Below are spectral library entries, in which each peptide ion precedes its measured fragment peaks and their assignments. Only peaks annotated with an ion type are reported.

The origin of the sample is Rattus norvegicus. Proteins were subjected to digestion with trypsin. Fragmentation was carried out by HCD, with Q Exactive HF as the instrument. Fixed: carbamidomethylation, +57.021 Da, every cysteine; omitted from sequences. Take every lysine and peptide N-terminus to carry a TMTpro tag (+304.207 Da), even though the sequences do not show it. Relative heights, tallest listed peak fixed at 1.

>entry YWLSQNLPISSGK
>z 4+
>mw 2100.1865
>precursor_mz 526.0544
136.08: 1.000 "immonium Y" | 159.09: 0.237 "immonium W" | 305.21: 0.331 "tag ion"
330.14: 0.145 "internal SQN" | 440.28: 0.189 "a1" | 451.32: 0.368 "y1"
468.28: 0.593 "b1" | 508.34: 0.331 "y2" | 595.37: 0.119 "y3"
626.36: 0.139 "a2" | 654.36: 0.487 "b2" | 682.41: 0.170 "y4"
767.44: 0.186 "b3" | 892.54: 0.077 "y6"
END
Posterior probability: 0.99

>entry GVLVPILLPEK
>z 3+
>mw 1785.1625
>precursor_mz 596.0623
183.15: 0.251 "internal PI-CO" | 199.11: 0.072 "internal PE-CO" | 211.14: 0.249 "internal PI"
227.10: 0.038 "internal PE" | 305.21: 0.090 "tag ion" | 324.23: 0.081 "internal PIL"
339.21: 0.128 "y3++" | 362.24: 0.072 "b1" | 433.31: 0.051 "a2"
451.32: 0.357 "y1" | 461.30: 0.259 "b2" | 546.39: 0.039 "a3"
562.35: 0.034 "y2-H2O" | 574.39: 0.676 "b3" | 580.36: 0.183 "y2"
645.46: 0.077 "a4" | 673.46: 1.000 "b4" | 677.42: 0.388 "y3"
770.51: 0.026 "b5" | 883.59: 0.119 "b6"
END
Posterior probability: 0.99

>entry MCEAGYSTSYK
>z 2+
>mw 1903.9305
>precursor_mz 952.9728
136.08: 0.260 "immonium Y" | 305.21: 1.000 "tag ion" | 408.26: 0.388 "a1"
436.25: 0.775 "b1" | 451.32: 0.760 "y1" | 568.29: 0.143 "a2"
596.28: 0.277 "b2" | 614.38: 0.255 "y2" | 697.33: 0.239 "a3"
701.41: 0.235 "y3" | 725.33: 0.502 "b3" | 768.37: 0.122 "a4"
796.36: 0.248 "b4" | 802.46: 0.191 "y4" | 853.39: 0.445 "b5"
889.49: 0.243 "y5" | 988.45: 0.224 "a6" | 1016.45: 0.142 "b6"
1109.58: 0.159 "y7"
END
Posterior probability: 0.99

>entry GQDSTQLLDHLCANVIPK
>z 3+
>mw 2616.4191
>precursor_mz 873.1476
223.16: 0.039 "internal HL-CO" | 225.10: 0.070 "internal DH-CO" | 251.15: 0.048 "internal HL"
253.09: 0.060 "internal DH" | 305.21: 0.089 "tag ion" | 346.12: 0.066 "internal CAN"
362.24: 0.036 "b1" | 366.18: 0.062 "internal LDH" | 445.19: 0.057 "internal CANV"
451.32: 0.183 "y1" | 490.29: 0.048 "b2" | 548.37: 1.000 "y2"
605.32: 0.163 "b3" | 661.46: 0.115 "y3" | 692.35: 0.076 "b4"
700.36: 0.136 "b10++" | 756.90: 0.058 "b11++" | 775.39: 0.037 "b5-H2O"
793.40: 0.072 "b5" | 836.92: 0.063 "b12++" | 903.45: 0.030 "b6-H2O"
921.46: 0.198 "b6" | 929.46: 0.075 "b14++" | 1034.54: 0.122 "b7"
1147.63: 0.076 "b8" | 1262.66: 0.243 "b9"
END
Posterior probability: 0.99

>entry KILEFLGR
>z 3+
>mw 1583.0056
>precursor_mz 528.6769
120.08: 0.781 "immonium F" | 158.09: 0.403 "y1-NH3" | 175.12: 1.000 "y1"
215.11: 0.218 "y2-NH3" | 232.14: 0.204 "y2" | 243.13: 0.154 "internal LE"
305.21: 0.387 "tag ion" | 328.20: 0.122 "y3-NH3" | 345.22: 0.139 "y3"
369.26: 0.237 "b1++" | 390.20: 0.131 "internal LEF" | 425.80: 0.193 "b2++"
482.35: 0.205 "b3++" | 492.29: 0.753 "y4" | 546.87: 0.431 "b4++"
621.34: 0.178 "y5" | 734.42: 0.239 "y6" | 847.51: 0.241 "y7"
END
Posterior probability: 0.99